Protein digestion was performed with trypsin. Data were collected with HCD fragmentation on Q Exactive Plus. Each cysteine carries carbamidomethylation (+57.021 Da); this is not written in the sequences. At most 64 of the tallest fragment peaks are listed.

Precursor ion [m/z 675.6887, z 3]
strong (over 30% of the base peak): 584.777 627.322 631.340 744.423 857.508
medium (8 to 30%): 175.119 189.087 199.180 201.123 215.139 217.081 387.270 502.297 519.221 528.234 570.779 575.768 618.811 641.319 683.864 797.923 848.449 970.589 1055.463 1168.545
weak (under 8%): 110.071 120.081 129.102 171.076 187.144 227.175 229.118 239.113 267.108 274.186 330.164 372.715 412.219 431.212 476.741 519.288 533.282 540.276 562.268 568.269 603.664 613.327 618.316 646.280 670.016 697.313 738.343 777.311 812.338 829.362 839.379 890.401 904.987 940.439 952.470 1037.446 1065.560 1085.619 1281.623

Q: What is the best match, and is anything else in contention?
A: TDLTHEDKDLLIEDLVR
Posterior probability: 0.99

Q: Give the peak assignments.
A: 110.071 immonium H, 175.119 y1, 187.144 int(LT-CO), 189.087 a2, 199.180 int(LL-CO), 201.123 int(DL-CO), 215.139 int(LT), 217.081 b2, 227.175 int(LL), 229.118 int(DL), 239.113 int(TH), 267.108 int(HE), 274.186 y2, 330.164 b3, 372.715 y6^2, 387.270 y3, 431.212 b4, 502.297 y4, 528.234 b9^2, 540.276 a5, 568.269 b5, 575.768 b10-H2O^2, 584.777 b10^2, 603.664 y15^3, 613.327 y5-H2O, 631.340 y5, 641.319 b11^2, 670.016 prec-NH3^3, 697.313 b6, 744.423 y6, 797.923 y13^2, 812.338 b7, 848.449 y14^2, 857.508 y7, 904.987 y15^2, 940.439 b8, 970.589 y8, 1037.446 b9-H2O, 1055.463 b9, 1085.619 y9, 1168.545 b10, 1281.623 b11